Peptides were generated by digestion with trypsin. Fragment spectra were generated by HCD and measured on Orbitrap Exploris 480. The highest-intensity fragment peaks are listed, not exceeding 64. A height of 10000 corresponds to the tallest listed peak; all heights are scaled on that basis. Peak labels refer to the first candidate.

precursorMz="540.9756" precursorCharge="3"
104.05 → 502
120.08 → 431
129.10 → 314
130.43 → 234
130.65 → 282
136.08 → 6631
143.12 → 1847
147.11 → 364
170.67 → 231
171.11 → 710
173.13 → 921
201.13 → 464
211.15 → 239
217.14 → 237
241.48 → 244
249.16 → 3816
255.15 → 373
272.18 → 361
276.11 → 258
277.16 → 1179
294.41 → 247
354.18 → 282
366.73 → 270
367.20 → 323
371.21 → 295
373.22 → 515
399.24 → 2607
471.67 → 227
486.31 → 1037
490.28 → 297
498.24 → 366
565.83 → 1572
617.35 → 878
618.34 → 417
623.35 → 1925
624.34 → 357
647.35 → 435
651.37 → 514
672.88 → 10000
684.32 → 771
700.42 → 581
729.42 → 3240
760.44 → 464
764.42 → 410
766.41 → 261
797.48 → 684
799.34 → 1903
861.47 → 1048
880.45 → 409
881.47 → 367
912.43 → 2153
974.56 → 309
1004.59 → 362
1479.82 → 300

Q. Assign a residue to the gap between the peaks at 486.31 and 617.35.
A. Gap 131.04: methionine (M), residue mass 131.04.

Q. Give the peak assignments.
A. y2 (272.18) | y3 (373.22) | y4 (486.31) | y5 (617.35) | y6 (764.42) | y7 (861.47) | y8 (974.56) | y9^2 (565.83) | y10^2 (623.35) | y11^2 (672.88) | y12^2 (729.42) | b2 (277.16) | b5 (647.35) | b6 (760.44) | y2-NH3 (255.15) | a2 (249.16) | LP internal (211.15) | VDR internal (371.21) | immonium M (104.05) | immonium F (120.08) | immonium Y (136.08)

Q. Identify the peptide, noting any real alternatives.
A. YLVDRLPFMITPR - 99%
Likely also present: GLIDWMGYK [z=2] - y1 (147.11) | b2 (171.11) | y3 (367.20) | y4 (498.24) | y5 (684.32) | y7 (912.43)